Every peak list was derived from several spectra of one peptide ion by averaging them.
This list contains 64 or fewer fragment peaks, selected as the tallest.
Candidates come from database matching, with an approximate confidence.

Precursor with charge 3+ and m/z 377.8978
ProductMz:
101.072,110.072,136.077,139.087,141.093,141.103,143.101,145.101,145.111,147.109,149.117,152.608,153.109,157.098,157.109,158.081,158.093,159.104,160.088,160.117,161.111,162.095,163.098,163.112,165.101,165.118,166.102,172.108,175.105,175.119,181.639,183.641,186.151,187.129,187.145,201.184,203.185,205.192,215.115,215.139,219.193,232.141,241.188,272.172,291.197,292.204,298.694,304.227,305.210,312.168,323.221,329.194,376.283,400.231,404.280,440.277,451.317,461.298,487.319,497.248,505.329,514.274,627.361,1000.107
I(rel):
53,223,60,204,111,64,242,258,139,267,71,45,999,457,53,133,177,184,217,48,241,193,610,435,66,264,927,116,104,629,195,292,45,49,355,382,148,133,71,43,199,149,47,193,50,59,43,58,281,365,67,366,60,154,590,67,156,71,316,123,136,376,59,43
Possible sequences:
  [+304.2054]-VTLNAPGR | very strong, 99%
Chemical formula: C42[13C]7H86N15[15N]O14
Taxon: Escherichia coli
Explained peaks:
157.11 y1-H2O
158.09 y1-NH3
165.10 y3++
175.12 y1
215.12 y2-NH3
232.14 y2
305.21 whole tag
312.17 y3-NH3
329.19 y3
376.28 a1
400.23 y4
404.28 b1
487.32 b2-H2O
497.25 y5-NH3
505.33 b2
514.27 y5
627.36 y6

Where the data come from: The sample under study is from Escherichia coli. Fragmentation by HCD.